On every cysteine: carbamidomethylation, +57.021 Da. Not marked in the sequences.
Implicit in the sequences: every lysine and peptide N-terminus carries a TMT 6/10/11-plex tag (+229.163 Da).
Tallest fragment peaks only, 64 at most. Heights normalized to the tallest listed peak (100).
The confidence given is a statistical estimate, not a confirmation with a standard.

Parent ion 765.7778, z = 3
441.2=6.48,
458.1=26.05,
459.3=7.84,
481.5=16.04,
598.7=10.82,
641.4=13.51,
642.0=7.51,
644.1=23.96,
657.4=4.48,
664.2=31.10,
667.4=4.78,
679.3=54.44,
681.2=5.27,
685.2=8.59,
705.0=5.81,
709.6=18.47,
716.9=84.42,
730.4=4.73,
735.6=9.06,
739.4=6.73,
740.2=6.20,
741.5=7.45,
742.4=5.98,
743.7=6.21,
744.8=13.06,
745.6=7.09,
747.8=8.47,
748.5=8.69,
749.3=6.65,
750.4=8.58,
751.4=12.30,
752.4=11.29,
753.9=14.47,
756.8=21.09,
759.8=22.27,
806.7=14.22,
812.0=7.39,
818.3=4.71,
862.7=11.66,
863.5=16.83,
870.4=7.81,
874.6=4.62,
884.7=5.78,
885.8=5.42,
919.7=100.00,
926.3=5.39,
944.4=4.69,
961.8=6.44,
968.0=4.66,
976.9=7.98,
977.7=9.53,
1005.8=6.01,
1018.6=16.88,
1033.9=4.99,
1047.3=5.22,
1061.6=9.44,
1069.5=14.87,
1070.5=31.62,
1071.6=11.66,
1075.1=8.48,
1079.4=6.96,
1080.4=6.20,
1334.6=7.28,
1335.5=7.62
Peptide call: LDVFTRPASPGLQLLPWR [99%]
Modified residues: only the fixed ones
Precursor mass error: +0.6 ppm
Organism: Mus musculus
Observed mass: 2294.312 Da
Fragment ions: 481.5 b6++, 657.4 b10++, 806.7 b13++, 863.5 b14++, 1061.6 b17++, 667.4 y5-NH3, 458.1 y3 or b2, 919.7 y16++ or b15++, 759.8 parent-H2O+++

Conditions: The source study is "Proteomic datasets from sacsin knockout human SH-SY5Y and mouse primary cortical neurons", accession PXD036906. The sample analysed here came from Mus musculus. The protease here was trypsin. MS/MS fragmentation: CID. The fragment scans are low resolution (about ±0.5 m/z).